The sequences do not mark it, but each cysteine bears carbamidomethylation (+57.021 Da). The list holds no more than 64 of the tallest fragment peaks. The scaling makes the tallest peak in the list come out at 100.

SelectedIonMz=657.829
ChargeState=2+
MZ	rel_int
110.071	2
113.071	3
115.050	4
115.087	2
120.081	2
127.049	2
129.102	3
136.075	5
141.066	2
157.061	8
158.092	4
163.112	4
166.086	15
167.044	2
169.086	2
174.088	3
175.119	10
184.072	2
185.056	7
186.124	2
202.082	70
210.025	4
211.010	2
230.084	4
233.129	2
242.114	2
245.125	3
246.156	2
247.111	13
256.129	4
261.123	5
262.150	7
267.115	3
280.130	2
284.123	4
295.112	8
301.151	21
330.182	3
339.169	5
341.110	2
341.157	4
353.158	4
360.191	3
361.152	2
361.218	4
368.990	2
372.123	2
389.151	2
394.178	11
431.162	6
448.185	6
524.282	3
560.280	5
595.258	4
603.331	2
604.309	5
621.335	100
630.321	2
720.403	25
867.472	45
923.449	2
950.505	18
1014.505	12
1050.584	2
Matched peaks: y1 = 175.119, y2 = 262.150, y3 = 361.218, y4 = 524.282, y5 = 621.335, y6 = 720.403, y7 = 867.472, y8 = 1014.505, b2 = 202.082, b3 = 301.151, b4 = 448.185, b5 = 595.258, y1-NH3 = 158.092, y2-NH3 = 245.125, y5-NH3 = 604.309, y8-CH4SO = 950.505, b2-H2O = 184.072, b2-NH3 = 185.056, b3-NH3 = 284.123, b4-NH3 = 431.162, b6-CH4SO = 630.321, a2 = 174.088, int PY-CO = 233.129, int VM(ox) = 247.111, int PY = 261.123, int M(ox)F-CO = 267.115, int M(ox)F = 295.112, int VPY = 360.191, int NVM(ox) = 361.152, int VM(ox)F = 394.178, Imm-F = 120.081, Imm-Y = 136.075
Likeliest peptide: SNVM(ox)FVPYVSR, 99%
Calculated monoisotopic mass: 1313.6438 Da
Matched intensity: 80%
Bonds covered: 9 of 10
Source protein: NAD(P)H-quinone oxidoreductase subunit H (ndhH, Q31ME6)
Taxon: Synechococcus elongatus

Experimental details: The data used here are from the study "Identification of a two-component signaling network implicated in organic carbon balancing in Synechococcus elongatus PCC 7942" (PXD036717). Source species: Synechococcus elongatus PCC 7942 = FACHB-805. Sample details: strain: PCC 7942; material: cells; genotype: sucrose export strain (CscB-SPS); extract: streptavidin-enriched biotinylated proteins; comparison: NblS-APEX2 bait versus parent strain without fusion. Protein cleavage by trypsin. Instrument used: Q Exactive. The peak lists were processed by MaxQuant, which moves fragments of known charge to their 1+ m/z.